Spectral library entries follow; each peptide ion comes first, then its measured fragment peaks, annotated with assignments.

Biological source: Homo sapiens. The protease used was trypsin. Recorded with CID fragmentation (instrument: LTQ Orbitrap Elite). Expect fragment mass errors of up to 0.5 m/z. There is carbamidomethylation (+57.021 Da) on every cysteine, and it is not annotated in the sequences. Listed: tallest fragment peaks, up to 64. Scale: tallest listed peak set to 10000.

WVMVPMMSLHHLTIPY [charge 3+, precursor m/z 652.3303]
258.15   746 = a_2 / 279.07   2122 = y_2 / 286.19   623 = b_2 / 392.30   312 = y_3 / 410.80   332 /
413.14   255 / 422.67   234 / 544.54   282 / 554.17   453 / 559.27   384 /
561.26   316 / 592.01   812 = b_15^3+ / 608.00   357 / 613.39   524 = b_5 / 622.31   325 /
688.28   357 / 696.47   935 / 711.33   341 / 720.47   320 = y_12^2+ / 721.14   531 /
724.02   541 / 725.65   594 / 731.69   850 = b_12^2+ / 732.41   230 / 744.83   361 /
746.41   253 / 765.34   529 / 765.96   264 / 770.24   2024 = y_13^2+ / 774.05   271 /
775.03   273 / 780.46   460 / 782.69   1003 = b_13^2+ / 783.46   578 / 789.46   272 /
803.22   254 / 808.46   395 / 813.99   253 / 817.46   367 / 821.79   1881 /
822.64   1274 / 825.46   748 / 826.50   306 / 830.21   3691 = b_14-H2O^2+ / 830.98   1207 /
831.82   303 / 835.71   10000 = y_14^2+ / 836.55   3240 / 839.20   3677 = b_14^2+ / 840.09   1504 /
874.59   857 / 875.48   491 / 885.13   221 = y_15^2+ / 885.97   226 / 897.75   220 /
912.67   549 / 935.13   248 / 943.17   648 / 991.83   401 / 992.60   220 /
1005.21   268 / 1102.66   315 / 1162.61   364 / 1391.75   807
Confidence in the match: 99%